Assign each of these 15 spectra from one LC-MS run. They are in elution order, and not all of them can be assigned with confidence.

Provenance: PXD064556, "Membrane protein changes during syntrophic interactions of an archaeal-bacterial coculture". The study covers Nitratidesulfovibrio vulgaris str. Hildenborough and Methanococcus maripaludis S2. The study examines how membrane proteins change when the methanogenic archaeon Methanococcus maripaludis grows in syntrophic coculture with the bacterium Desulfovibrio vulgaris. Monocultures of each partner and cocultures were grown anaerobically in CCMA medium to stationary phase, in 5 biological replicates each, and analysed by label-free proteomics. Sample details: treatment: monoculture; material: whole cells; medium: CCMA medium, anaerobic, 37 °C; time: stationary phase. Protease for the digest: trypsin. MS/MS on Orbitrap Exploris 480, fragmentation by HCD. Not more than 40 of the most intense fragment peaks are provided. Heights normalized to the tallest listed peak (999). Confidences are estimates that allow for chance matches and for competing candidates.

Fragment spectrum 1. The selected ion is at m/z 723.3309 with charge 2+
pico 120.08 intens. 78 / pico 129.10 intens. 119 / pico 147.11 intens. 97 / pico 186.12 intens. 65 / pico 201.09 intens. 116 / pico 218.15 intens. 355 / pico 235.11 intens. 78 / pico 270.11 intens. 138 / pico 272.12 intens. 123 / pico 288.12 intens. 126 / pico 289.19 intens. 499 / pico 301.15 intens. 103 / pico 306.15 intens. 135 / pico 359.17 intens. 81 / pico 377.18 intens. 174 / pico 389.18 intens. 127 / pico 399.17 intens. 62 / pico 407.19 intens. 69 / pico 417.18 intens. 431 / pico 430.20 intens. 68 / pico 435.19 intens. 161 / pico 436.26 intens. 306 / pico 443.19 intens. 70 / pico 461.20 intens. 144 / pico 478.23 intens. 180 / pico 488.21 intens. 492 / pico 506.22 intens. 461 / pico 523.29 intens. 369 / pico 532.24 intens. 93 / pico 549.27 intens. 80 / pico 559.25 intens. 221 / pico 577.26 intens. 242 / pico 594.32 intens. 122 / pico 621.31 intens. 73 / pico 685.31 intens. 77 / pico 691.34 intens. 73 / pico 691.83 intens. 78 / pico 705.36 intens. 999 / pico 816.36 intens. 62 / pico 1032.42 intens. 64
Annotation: 301.15 [b3]; 685.31 [y5]; 621.31 [y5-64]; 186.12 [b2]; 1032.42 [y8]; 816.36 [y6]
Candidate sequences:
  GKDITDMPM[+15.9949]HER (fair)
  GKDITDM[+15.9949]PMHER (speculative)
The doubt is over which residue is modified.
Protein match: ABC transporter ATP-binding protein (MMP1168, Q6LY25)

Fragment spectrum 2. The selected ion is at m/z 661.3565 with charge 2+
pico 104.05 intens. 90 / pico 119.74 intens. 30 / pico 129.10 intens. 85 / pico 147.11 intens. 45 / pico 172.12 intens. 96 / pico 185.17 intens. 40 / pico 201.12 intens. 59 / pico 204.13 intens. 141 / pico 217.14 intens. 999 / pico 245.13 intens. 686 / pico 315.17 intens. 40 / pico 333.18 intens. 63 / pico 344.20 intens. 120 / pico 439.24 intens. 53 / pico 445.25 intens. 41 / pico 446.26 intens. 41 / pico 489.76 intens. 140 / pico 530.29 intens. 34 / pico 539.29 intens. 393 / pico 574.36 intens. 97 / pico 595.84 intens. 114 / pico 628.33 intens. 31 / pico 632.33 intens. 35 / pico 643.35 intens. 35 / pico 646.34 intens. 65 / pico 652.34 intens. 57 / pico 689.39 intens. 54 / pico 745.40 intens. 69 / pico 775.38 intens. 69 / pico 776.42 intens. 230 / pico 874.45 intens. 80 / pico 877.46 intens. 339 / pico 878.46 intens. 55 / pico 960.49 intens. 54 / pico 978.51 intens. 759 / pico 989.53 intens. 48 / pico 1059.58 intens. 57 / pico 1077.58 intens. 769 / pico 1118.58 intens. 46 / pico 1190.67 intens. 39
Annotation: 217.14 [a2]; 1077.58 [y10]; 978.51 [y9]; 245.13 [b2]; 539.29 [y10^2+]; 877.46 [y8]; 776.42 [y7]; 204.13 [y2]; 489.76 [y9^2+]; 344.20 [b3]; 595.84 [y11^2+]; 574.36 [y5]; 104.05 [immonium M]; 129.10 [y1-18]; 333.18 [y3]; 201.12 [int VT]; 652.34 [parent-18^2+]; 1059.58 [y10-18]; 960.49 [y9-18]; 689.39 [y6]; 439.24 [y8^2+]; 989.53 [b9]; 1118.58 [b10]; 147.11 [y1]; 445.25 [b4]; 446.26 [y4]; 315.17 [y3-18]; 1190.67 [y11]; 530.29 [y10-18^2+]
Candidate sequences:
  MIVTTSDKIEGK (firm)
Protein match: Heavy metal-binding domain-containing protein (MMP0025, Q6M192); Order not shown by the fragments: none

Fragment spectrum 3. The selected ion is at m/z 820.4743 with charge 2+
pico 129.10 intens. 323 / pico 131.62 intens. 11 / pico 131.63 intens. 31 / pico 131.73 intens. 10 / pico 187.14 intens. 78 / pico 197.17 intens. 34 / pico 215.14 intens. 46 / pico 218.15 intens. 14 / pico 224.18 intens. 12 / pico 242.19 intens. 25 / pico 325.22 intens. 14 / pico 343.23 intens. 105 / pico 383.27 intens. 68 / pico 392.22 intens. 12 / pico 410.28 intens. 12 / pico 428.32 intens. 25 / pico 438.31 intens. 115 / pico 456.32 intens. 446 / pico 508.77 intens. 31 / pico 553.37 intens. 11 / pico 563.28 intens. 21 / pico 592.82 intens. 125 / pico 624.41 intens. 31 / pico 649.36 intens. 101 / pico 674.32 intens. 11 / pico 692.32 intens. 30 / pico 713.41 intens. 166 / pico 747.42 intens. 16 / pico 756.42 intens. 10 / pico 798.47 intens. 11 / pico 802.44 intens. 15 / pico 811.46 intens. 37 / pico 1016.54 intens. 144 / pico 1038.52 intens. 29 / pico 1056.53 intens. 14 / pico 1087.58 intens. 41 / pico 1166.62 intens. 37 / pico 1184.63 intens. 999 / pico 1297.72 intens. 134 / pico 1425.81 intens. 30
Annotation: 1184.63 [y12]; 456.32 [b4]; 129.10 [y1-18]; 713.41 [y14^2+]; 1016.54 [y10]; 1297.72 [y13]; 592.82 [y12^2+]; 438.31 [b4-18]; 343.23 [b3]; 649.36 [y13^2+]; 187.14 [a2]; 215.14 [b2]; 1087.58 [y11]; 811.46 [parent-18^2+]; 1166.62 [y12-18]; 624.41 [b6]; 508.77 [y10^2+]; 1425.81 [y14]; 692.32 [y7]; 428.32 [a4]; 242.19 [int IK]; 563.28 [y6]; 747.42 [b15^2+]; 325.22 [b3-18]; 218.15 [y2]; 410.28 [int KLPA]; 392.22 [y4]; 553.37 [b5]; 674.32 [y7-18]
Candidate sequences:
  TIKLPAPVKEGNSSAK (firm)
Protein match: Heat shock protein Hsp20 (hsp20, Q6LZE5); Order not shown by the fragments: T1-I2, P7-K9, G11-N12

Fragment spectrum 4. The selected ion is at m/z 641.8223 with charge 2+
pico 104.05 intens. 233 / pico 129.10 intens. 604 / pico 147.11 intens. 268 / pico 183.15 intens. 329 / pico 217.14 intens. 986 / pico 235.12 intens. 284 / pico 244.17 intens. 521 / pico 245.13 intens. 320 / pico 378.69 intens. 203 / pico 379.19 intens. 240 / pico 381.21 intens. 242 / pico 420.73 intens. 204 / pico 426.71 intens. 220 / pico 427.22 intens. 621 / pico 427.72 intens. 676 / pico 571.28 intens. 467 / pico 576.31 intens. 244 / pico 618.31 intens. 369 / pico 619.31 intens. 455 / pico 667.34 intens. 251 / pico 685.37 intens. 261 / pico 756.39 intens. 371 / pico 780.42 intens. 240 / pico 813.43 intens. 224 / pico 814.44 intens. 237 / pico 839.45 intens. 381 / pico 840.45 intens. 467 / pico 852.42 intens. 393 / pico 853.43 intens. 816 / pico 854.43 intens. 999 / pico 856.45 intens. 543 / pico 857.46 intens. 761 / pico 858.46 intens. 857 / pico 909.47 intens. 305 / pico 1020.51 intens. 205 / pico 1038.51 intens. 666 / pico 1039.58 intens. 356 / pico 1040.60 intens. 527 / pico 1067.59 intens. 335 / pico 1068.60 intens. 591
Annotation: 217.14 [a2]; 1038.51 [y8]; 129.10 [y1-18]; 245.13 [b2]; 909.47 [y7]; 147.11 [y1]; 667.34 [y5]; 576.31 [y9^2+]; 780.42 [y6]; 104.05 [immonium M]; 1020.51 [y8-18]
Candidate sequences:
  MLEEIDKNYK (firm)
Protein match: Energy-converting hydrogenase A subunit M (ehaM, Q6LX92); Order not shown by the fragments: D6-Y9

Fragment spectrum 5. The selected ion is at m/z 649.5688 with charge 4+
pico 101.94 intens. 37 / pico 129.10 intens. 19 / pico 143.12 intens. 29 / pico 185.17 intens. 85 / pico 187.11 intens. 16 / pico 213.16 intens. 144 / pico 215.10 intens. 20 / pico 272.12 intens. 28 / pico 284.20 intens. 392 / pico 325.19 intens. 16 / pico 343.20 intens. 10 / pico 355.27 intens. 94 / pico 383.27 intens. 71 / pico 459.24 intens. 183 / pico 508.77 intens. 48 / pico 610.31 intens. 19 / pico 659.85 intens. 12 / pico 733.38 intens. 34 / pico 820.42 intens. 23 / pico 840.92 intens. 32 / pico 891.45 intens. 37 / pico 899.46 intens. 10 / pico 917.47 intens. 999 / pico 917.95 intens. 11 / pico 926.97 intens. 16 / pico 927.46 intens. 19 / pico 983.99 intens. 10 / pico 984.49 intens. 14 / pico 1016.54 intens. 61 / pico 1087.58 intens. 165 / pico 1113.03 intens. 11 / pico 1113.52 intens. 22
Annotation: 891.45 [y15^2+]; 733.38 [y12^2+]; 840.92 [y14^2+]; 272.12 [b3]; 1113.52 [y20^2+ iso1]; 215.10 [b2]; 129.10 [y1-18]; 610.31 [y10^2+]; 187.11 [a2]; 926.97 [y16^2+]; 659.85 [y11^2+]; 1113.03 [y20^2+]; 983.99 [y17^2+]
Candidate sequences:
  VDGVSGNNATSQFVGHDTTREYLK (good)
Protein match: Small ribosomal subunit protein eS1 (rps3ae, Q6LZG0); Order not shown by the fragments: V1-D2, S5-N7, S11-Q12, G15-K24
Probable second peptide in the scan: VLAVPSNTTIER, 2+, precursor 650.37. Ions: 213.16 [b2]; 284.20 [b3]; 383.27 [b4]; 820.42 [y7]; 917.47 [y8]; 1016.54 [y9]; 1087.58 [y10]

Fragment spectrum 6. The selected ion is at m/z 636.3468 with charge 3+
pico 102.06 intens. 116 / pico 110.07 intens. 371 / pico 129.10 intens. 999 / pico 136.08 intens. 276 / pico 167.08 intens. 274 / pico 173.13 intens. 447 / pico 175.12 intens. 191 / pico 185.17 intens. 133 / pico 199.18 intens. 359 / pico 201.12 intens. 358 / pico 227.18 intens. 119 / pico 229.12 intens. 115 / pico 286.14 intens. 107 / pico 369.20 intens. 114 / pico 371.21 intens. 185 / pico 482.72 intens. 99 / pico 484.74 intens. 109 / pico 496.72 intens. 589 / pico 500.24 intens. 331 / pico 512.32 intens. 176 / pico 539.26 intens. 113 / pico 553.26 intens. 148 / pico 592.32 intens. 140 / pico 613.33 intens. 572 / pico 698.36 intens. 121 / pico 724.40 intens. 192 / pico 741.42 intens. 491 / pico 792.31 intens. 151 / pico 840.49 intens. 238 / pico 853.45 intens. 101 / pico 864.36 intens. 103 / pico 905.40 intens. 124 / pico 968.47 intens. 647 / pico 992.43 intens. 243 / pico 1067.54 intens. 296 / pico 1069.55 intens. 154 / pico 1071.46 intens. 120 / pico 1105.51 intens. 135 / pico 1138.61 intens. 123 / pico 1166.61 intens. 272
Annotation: 968.47 [b8]; 613.33 [y5]; 741.42 [y6]; 110.07 [immonium H]; 500.24 [y4]; 1067.54 [b9]; 1166.61 [b10]; 840.49 [y7]; 724.40 [b6]; 175.12 [y1]; 371.21 [y6^2+]; 512.32 [b4]; 592.32 [y10^2+]; 1138.61 [a10]; 698.36 [y12^2+]; 102.06 [immonium E]; 369.20 [y3]; 484.74 [b8^2+]; 853.45 [b7]
Candidate sequences:
  LREIPDEDVVKIMGHR (firm)
Protein match: Methyl-coenzyme M reductase subunit gamma (mcrG, Q6LWZ6); Order not shown by the fragments: L1-I4, P5-D6, G14-H15

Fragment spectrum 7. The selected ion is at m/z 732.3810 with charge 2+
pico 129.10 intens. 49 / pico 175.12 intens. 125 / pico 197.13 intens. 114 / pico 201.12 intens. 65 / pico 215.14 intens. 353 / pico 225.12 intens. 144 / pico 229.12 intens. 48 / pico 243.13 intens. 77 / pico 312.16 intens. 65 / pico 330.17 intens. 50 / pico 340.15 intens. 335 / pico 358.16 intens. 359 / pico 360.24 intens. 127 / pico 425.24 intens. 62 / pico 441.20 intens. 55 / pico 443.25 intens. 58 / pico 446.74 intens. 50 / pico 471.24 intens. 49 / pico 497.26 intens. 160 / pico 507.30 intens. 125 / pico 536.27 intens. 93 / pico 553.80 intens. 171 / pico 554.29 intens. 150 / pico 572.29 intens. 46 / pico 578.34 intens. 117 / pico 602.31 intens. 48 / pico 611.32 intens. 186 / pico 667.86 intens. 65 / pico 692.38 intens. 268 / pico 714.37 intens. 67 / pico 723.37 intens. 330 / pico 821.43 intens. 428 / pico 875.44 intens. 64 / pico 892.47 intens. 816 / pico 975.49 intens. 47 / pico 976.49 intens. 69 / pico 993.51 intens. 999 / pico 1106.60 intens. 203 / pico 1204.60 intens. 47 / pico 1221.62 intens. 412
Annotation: 993.51 [y9]; 892.47 [y8]; 821.43 [y7]; 1221.62 [y11]; 358.16 [b3]; 215.14 [a2]; 340.15 [b3-18]; 723.37 [parent-18^2+]; 692.38 [y6]; 1106.60 [y10]; 611.32 [y11^2+]; 553.80 [y10^2+]; 497.26 [y9^2+]; 554.29 [b5-18]; 225.12 [b2-18]; 360.24 [y3]; 175.12 [y1]; 507.30 [y4]; 578.34 [y5]; 243.13 [b2]; 976.49 [y9-17]; 667.86 [y12^2+]; 201.12 [int LD-28]; 875.44 [y8-17]; 443.25 [a4]; 330.17 [a3]; 446.74 [y8^2+]; 471.24 [b4]; 229.12 [int LD]; 602.31 [y11-18^2+]; 975.49 [y9-18]; 1204.60 [y11-17]; 572.29 [b5]
Candidate sequences:
  ELDLTAENAFGKR (firm)
Protein match: peptidylprolyl isomerase (slyD, Q6LZQ2); Order not shown by the fragments: G11-K12

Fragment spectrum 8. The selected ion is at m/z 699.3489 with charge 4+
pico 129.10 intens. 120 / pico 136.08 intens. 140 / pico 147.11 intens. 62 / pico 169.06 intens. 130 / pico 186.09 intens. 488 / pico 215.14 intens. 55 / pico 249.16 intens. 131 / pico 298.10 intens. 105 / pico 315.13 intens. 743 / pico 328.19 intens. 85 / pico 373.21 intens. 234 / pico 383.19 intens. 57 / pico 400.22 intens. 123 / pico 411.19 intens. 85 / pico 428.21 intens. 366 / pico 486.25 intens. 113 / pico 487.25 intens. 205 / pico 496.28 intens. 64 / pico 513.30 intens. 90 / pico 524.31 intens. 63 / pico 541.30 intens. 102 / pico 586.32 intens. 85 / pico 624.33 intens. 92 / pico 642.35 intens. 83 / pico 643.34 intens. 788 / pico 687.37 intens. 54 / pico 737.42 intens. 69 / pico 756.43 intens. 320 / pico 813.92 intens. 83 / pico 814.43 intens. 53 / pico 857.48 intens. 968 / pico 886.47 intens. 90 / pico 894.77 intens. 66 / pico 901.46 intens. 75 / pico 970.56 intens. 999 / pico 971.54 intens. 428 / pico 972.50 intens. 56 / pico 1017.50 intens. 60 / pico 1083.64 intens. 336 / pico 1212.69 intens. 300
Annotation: 136.08 [immonium Y]; 249.16 [a2]; 129.10 [y1-18]; 886.47 [y7]; 813.92 [y13-17^2+]; 901.46 [y15^2+]; 524.31 [y4]; 147.11 [y1]; 1017.50 [y8]; 687.37 [y5]
Candidate sequences:
  LYNKEESESAQQEKLMAQYTLYK (good)
Protein match: Valine--tRNA ligase (valS, Q6LZP0); Order not shown by the fragments: L1-E8, S9-L15, A17-Q18, T20-Y22
Probable second peptide in the scan: GQEIITIGVNPEK, 2+, precursor 699.38. Ions: 186.09 [b2]; 315.13 [b3]; 373.21 [y3]; 428.21 [b4]; 487.25 [y4]; 642.35 [b6]; 643.34 [y6]; 756.43 [y7]; 857.48 [y8]; 970.56 [y9]; 1083.64 [y10]; 1212.69 [y11]

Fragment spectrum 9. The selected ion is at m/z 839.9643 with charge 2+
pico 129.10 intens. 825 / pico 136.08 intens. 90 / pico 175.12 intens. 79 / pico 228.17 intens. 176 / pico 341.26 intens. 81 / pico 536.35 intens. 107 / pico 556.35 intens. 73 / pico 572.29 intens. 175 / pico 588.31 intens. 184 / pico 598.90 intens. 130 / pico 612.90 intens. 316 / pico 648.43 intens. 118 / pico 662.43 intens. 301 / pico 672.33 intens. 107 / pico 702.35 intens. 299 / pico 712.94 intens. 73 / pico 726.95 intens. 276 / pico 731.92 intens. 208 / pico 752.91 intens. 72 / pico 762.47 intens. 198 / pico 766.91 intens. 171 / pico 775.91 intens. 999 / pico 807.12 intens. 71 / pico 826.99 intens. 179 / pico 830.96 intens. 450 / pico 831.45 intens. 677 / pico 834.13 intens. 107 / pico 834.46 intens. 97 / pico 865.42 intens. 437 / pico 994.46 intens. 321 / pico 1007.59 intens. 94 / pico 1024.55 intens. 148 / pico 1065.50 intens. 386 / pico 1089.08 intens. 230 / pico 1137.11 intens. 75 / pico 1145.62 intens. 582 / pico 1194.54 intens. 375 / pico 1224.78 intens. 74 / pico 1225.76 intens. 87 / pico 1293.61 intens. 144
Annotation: 129.10 [y1-18]; 831.45 [parent-17^2+]; 830.96 [parent-18^2+]; 731.92 [y12^2+]; 572.29 [b10^2+]; 766.91 [b13^2+]; 672.33 [b6]; 536.35 [y4]; 1007.59 [y8]; 136.08 [immonium Y]
Candidate sequences:
  SEAIRDSIRDYLIK (good)
Protein match: Putative nickel-responsive regulator (MMP0020, Q6M197); Order not shown by the fragments: S1-E2, A3-D6, S7-D10, Y11-I13

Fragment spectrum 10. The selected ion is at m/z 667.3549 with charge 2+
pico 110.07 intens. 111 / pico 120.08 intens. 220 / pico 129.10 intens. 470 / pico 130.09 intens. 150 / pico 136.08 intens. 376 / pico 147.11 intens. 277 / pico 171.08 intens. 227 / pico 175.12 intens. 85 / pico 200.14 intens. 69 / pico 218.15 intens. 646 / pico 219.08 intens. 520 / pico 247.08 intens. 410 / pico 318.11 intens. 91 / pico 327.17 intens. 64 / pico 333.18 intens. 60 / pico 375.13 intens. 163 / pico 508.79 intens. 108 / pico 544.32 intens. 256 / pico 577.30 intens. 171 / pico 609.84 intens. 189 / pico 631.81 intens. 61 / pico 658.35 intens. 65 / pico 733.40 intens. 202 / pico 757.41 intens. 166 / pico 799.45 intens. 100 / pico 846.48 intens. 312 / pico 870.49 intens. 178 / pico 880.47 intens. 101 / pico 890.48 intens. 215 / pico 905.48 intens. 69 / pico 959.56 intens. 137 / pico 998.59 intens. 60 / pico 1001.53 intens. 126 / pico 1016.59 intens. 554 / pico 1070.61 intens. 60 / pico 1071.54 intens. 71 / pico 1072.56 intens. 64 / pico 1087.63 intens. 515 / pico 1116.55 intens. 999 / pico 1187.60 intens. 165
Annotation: 1116.55 [b10]; 218.15 [y2]; 1016.59 [y9]; 219.08 [a2]; 1087.63 [y10]; 129.10 [y1-18]; 247.08 [b2]; 846.48 [y7]; 147.11 [y1]; 544.32 [y10^2+]; 120.08 [immonium F]; 733.40 [y6]; 609.84 [y11^2+]; 577.30 [y5]; 757.41 [b7]; 1187.60 [b11]; 375.13 [b4]; 130.09 [y1-17]; 959.56 [y8]; 1001.53 [b9]; 508.79 [y9^2+]; 318.11 [b3]; 200.14 [y2-18]; 658.35 [parent-18^2+]; 333.18 [y3]; 1070.61 [y10-17]
Candidate sequences:
  DMAGLLRPFDAK (firm)
Protein match: Pyruvate carboxylase subunit B (pycB, Q6M0D1); Order not shown by the fragments: P8-F9

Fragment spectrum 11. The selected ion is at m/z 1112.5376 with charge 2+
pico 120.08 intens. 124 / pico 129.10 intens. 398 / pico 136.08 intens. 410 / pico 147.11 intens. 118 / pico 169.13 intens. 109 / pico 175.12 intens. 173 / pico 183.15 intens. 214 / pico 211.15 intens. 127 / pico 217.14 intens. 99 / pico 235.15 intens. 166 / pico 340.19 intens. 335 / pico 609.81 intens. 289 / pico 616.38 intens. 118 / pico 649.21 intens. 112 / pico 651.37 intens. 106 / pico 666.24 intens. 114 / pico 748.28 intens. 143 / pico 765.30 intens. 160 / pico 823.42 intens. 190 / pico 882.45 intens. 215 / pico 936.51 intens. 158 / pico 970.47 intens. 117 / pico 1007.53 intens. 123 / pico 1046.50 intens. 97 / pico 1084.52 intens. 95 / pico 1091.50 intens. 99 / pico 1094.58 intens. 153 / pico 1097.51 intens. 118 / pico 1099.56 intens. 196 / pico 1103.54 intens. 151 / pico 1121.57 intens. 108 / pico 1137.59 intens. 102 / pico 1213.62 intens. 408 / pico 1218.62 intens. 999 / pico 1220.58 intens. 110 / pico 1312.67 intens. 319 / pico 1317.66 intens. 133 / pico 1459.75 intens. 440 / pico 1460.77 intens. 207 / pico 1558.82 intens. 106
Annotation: 1459.75 [y12]; 136.08 [immonium Y]; 1213.62 [y10]; 129.10 [y1-18]; 1312.67 [y11]; 1099.56 [y9]; 823.42 [y7]; 765.30 [b7]; 936.51 [y8]; 748.28 [b7-17]; 120.08 [immonium F]; 147.11 [y1]; 666.24 [b6]; 649.21 [b6-17]; 651.37 [y5]; 1558.82 [y13]
Candidate sequences:
  TDDGYNVFVNYLGDEYIVK (good)
Protein match: Digeranylgeranylglycerophospholipid reductase (MMP0388, Q6M083); Order not shown by the fragments: T1-N6, G13-D14, E15-V18

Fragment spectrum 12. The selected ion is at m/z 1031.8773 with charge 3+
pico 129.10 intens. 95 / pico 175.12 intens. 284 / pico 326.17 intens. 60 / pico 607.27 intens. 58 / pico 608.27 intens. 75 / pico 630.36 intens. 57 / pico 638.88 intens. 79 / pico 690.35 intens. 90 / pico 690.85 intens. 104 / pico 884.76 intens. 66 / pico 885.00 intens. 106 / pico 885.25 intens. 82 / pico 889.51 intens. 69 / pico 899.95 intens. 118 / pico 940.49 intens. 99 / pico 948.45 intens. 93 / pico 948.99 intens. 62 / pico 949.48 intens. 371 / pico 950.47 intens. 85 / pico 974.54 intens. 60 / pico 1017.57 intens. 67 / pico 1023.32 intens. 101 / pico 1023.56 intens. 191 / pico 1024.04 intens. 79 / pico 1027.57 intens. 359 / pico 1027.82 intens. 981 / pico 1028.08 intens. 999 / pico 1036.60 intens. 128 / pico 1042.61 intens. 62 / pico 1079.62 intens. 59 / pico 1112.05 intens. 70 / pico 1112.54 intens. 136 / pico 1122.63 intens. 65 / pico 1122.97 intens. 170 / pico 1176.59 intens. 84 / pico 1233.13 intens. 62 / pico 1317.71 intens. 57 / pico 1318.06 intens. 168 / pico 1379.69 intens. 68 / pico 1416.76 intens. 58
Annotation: 175.12 [y1]; 690.85 [y12^2+ iso1]; 690.35 [y12^2+]; 1112.05 [y21^2+]; 1379.69 [y12]; 630.36 [b7]
Candidate sequences:
  GAAIFAVLKGALDAGMDIPHGDKIIADEER (tentative)

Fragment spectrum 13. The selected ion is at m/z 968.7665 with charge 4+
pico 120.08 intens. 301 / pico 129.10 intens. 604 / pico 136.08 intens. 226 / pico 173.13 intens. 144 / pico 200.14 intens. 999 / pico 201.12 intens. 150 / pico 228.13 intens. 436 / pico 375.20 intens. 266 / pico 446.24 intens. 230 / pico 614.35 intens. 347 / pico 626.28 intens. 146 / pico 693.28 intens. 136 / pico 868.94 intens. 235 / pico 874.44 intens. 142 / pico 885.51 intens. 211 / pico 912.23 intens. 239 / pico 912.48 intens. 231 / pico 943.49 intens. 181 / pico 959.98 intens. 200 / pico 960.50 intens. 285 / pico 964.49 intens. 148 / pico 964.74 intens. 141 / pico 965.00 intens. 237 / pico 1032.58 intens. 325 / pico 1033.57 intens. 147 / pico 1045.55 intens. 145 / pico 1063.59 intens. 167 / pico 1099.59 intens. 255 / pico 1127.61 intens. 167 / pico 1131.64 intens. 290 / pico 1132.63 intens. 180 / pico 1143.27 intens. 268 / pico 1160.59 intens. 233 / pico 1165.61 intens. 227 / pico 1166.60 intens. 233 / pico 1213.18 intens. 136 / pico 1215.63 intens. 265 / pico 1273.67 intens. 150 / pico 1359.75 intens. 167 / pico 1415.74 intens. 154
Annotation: 200.14 [a2]; 129.10 [y1-18]; 228.13 [b2]; 120.08 [immonium F]; 375.20 [b3]; 1215.63 [y34^3+]; 965.00 [parent-17^4+ iso2]; 1166.60 [y33^3+]; 1160.59 [y10]; 446.24 [b4]; 1127.61 [y21^2+]; 1415.74 [y13]; 1273.67 [y11]; 964.49 [parent-17^4+]; 1045.55 [y9]; 874.44 [b16^2+]; 964.74 [parent-17^4+ iso1]
Candidate sequences:
  NIFAMSEAQKKAEGIESVPANLKAALDELENNSVLK (good)
Protein match: Glutamine synthetase (glnA, O59648); Order not shown by the fragments: N1-I2, M5-I15, S17-K23, E28-K36
Probable second peptide in the scan: AYEDVDIVFSALPADLAK, 2+, precursor 969.00. Ions: 614.35 [y6]; 885.51 [y9]; 1131.64 [y11]; 1359.75 [y13]

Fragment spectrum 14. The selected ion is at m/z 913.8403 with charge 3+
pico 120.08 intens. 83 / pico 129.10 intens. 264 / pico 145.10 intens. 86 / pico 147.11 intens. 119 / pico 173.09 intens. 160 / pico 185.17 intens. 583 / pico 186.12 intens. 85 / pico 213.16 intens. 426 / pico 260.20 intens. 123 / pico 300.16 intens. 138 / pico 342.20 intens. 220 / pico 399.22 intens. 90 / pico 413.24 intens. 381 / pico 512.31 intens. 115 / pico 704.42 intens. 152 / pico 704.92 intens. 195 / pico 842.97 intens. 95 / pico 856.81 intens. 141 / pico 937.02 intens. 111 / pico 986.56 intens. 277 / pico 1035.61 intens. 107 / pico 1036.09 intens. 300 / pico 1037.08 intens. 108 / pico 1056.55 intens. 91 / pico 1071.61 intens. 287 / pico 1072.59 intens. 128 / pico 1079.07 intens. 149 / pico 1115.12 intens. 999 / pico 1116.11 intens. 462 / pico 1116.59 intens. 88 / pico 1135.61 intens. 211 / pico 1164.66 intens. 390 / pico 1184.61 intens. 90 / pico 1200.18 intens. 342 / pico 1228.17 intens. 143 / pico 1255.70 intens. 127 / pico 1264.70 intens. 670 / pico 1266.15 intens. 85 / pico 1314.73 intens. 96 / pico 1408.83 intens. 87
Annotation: 129.10 [y1-18]; 704.92 [y12^2+ iso1]; 173.09 [b2]; 704.42 [y12^2+]; 260.20 [y2]; 147.11 [y1]; 1035.61 [y9]; 1056.55 [b10]; 145.10 [a2]; 120.08 [immonium F]
Candidate sequences:
  TALGKIDEIDFEPFKDYLSLAIIK (good)
Protein match: Precorrin-2 C-20 methyltransferase (cbiL, Q6M0F2); Order not shown by the fragments: T1-A2, L3-D10, F11-E12, P13-K15, D16-I22

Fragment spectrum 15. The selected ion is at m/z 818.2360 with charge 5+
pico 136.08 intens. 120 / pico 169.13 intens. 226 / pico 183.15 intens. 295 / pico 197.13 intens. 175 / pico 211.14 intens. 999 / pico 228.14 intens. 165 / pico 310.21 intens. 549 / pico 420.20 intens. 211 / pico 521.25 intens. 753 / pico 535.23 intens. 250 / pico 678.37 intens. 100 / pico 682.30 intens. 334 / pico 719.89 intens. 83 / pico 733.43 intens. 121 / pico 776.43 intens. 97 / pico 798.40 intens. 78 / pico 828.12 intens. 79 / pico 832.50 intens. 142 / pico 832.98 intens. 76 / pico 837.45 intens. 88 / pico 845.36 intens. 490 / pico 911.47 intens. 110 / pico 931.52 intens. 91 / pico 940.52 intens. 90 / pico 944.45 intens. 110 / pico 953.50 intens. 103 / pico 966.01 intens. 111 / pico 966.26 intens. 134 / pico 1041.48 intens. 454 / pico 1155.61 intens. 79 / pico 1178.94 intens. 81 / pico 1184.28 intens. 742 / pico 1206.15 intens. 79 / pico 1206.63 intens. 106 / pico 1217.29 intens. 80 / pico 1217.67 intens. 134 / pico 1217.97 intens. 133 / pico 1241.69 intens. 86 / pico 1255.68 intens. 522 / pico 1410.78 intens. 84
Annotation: 211.14 [int IP]; 521.25 [y9^2+]; 1184.28 [y31^3+]; 310.21 [int PLV]; 845.36 [y7]; 1041.48 [y9]; 682.30 [y6]; 183.15 [int IP-28]; 535.23 [y5]; 169.13 [int VP-28]; 420.20 [y4]; 197.13 [int VP]; 228.14 [b3]; 136.08 [immonium Y]; 1217.29 [y32^3+]
Candidate sequences:
  GGIPLVPVFAVDRSQEILMILNKHDFGVPVYFDGMGR (tentative)